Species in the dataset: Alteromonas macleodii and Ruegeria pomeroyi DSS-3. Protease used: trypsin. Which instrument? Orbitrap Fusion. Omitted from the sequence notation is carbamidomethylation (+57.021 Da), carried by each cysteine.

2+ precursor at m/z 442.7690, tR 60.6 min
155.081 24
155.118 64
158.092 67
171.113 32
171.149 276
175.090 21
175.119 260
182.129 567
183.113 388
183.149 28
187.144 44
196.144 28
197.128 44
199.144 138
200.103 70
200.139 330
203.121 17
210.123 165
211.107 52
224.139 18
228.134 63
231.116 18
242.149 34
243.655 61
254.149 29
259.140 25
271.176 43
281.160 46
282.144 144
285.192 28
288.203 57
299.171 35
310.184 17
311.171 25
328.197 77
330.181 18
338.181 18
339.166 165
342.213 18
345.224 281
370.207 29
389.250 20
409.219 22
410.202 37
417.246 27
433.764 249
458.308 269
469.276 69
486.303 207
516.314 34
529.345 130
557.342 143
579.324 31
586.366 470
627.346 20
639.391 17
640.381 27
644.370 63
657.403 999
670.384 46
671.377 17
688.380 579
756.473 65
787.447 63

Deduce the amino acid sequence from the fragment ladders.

Charge 2+ and m/z 442.7690 put the neutral mass of the precursor at 883.523 Da.

Reading the y ions from the C-terminus, with water plus a proton (19.018) as the start:
y1 175.119: +156.101 = R
y2 288.203: +113.084 = L/I
y3 345.224: +57.021 = G
y4 458.308: +113.084 = L/I
y5 529.345: +71.037 = A
y6 586.366: +57.021 = G
y7 657.403: +71.037 = A
y8 756.473: +99.070 = V
Delta (MH+ - last y): 128.06 = Q

Starting from a proton (1.007), the b series reads from the N-terminus:
b2 228.134: +227.127 = maybe A + R, or L/I + N, or Q + V; order not shown
b3 299.171: +71.037 = A

The peptide comes out as QVAGALGLR, calculated mass 883.524 Da. The steps do not tell L from I, so the letters chosen there are not shown by the ladders.

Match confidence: near certain, 99%
Assignments: 657.403 [y7] | 586.366 [y6] | 200.139 [a2] | 345.224 [y3] | 458.308 [y4] | 175.119 [y1] | 433.764 [precursor-H2O++] | 210.123 [b2-H2O] | 339.166 [b4-NH3] | 282.144 [b3-NH3] | 529.345 [y5] | 328.197 [y3-NH3] | 200.103 [internal AGA] | 158.092 [y1-NH3] | 756.473 [y8] | 228.134 [b2] | 288.203 [y2] | 211.107 [b2-NH3] | 281.160 [b3-H2O] | 271.176 [a3] | 410.202 [b5-NH3] | 299.171 [b3] | 242.149 [internal GAL] | 171.113 [internal VA] | 579.324 [b7-H2O] | 640.381 [y7-NH3] | 409.219 [b5-H2O] | 338.181 [b4-H2O]
Probable co-eluting peptide: VVMAPLTR (2+, m/z 443.76): 199.144 [b2] | 389.250 [y3] | 486.303 [y4] | 557.342 [y5] | 688.380 [y6] | 787.447 [y7]